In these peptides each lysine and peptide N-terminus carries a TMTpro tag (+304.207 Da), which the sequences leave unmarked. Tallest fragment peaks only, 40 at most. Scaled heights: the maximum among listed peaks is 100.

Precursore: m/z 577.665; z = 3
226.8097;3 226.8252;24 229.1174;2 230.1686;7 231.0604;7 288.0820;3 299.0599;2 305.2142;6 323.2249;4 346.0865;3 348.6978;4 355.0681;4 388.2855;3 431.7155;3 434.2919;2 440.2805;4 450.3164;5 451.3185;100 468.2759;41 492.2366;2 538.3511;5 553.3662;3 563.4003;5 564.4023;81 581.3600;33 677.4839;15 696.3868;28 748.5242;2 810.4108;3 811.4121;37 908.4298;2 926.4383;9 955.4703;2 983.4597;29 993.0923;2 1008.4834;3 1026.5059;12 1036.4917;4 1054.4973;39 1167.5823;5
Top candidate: YIDDN(deam)GALLK
Confidence: near certain, 99%
Modifications: deamidation on N5; Matched intensity: 85%; Cleavages seen: 9 of 9; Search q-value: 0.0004; Source protein: D-alanine--D-alanine ligase (ddl, Q6MQ94)
Peaks accounted for: 451.3185 is y1 | 564.4023 is y2 | 677.4839 is y3 | 748.5242 is y4 | 468.2759 is b1 | 581.3600 is b2 | 696.3868 is b3 | 811.4121 is b4 | 926.4383 is b5 | 983.4597 is b6 | 1054.4973 is b7 | 1167.5823 is b8 | 434.2919 is y1-NH3 | 908.4298 is b5-H2O | 1036.4917 is b7-H2O | 440.2805 is a1 | 553.3662 is a2 | 955.4703 is a6 | 1026.5059 is a7 | 229.1174 is int ID | 231.0604 is int DD | 288.0820 is int DN(deam)G | 346.0865 is int DDN(deam) | 305.2142 is tag ion

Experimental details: The protease here was trypsin. Instrument | Orbitrap Fusion Lumos.